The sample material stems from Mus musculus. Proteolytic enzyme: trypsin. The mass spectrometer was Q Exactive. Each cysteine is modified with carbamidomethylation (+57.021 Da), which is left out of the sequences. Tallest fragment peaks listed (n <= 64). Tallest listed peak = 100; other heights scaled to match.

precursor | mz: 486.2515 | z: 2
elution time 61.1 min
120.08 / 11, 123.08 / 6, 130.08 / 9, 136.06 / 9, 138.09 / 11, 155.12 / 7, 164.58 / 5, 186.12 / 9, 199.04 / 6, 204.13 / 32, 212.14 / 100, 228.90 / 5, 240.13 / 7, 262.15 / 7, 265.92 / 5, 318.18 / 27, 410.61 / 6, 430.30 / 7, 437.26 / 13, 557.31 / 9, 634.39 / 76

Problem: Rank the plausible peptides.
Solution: GS(+79.97)IGFLLGK, confident

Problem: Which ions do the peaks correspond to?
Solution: 120.08 = F immonium; 130.08 = y1-NH3; 186.12 = y2-H2O; 204.13 = y2; 240.13 = b3-H3PO4; 318.18 = internal-IGF; 430.30 = y4; 437.26 = precursor-H3PO4(2+); 557.31 = b6-H3PO4; 634.39 = y6